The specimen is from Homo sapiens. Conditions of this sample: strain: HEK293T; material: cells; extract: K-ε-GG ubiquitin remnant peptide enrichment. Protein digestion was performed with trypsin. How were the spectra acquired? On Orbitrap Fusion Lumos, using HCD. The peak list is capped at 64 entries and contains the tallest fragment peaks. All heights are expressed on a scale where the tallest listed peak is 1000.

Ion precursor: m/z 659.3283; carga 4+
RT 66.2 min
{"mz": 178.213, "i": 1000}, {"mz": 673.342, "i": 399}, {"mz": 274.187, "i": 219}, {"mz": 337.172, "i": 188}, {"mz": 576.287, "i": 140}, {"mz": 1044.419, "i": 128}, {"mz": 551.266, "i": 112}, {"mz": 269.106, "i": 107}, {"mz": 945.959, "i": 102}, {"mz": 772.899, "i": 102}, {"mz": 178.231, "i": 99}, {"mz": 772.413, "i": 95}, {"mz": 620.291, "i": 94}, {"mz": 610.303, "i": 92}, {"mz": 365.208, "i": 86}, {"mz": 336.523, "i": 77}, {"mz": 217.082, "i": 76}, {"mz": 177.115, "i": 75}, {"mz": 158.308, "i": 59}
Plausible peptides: {"MHVK[+114.0429]SEASLHPVLMSEAPWNTR": "90%"}
Mods: a diglycine remnant of ubiquitin on K4
Formula: C114H180N34O34S2
Backbone bonds with an ion: 6 of 21
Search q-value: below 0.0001
From protein: Actin-like protein 6A (ACTL6A, O96019)
Residues: 109-130
Precursor neutral mass: 2633.284 Da
Matched peaks:
| m/z | ion |
|---|---|
| 269.106 | b2 |
| 337.172 | y5^2+ |
| 576.287 | y4 |
| 610.303 | b4 |
| 673.342 | y5 |
| 772.413 | b13^2+ |
| 945.959 | b16^2+ |